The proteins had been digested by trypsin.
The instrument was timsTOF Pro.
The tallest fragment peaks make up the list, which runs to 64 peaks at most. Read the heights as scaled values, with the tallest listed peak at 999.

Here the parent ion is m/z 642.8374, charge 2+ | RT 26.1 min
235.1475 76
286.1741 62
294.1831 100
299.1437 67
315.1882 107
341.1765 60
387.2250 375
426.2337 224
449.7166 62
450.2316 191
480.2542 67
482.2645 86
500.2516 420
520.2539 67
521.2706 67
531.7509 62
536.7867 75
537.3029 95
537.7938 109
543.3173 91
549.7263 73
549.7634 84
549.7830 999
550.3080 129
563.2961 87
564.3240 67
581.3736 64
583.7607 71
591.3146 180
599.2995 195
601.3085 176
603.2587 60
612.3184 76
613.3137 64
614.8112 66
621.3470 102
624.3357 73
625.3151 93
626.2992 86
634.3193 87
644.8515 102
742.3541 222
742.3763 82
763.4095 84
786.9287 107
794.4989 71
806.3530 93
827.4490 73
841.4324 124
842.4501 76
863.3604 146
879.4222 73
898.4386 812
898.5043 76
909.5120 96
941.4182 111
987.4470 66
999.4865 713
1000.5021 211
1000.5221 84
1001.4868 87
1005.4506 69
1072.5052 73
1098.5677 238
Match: SVVTGVEM[+31.9898]FRK - fairly confident, 85%
Mods: dioxidation on M8; Bond coverage: 6 of 10; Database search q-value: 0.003; Neutral mass: 1283.660 Da; Order taken from the database: S1-V2, M8-K11
Peak annotations: 286.1741 (b3), 387.2250 (b4), 426.2337 (b5-H2O), 500.2516 (y8²⁺), 543.3173 (b6), 549.7830 (y9²⁺), 613.3137 (y4), 634.3193 (precursor-NH3²⁺), 742.3541 (y5), 841.4324 (y6), 898.4386 (y7), 999.4865 (y8), 1098.5677 (y9)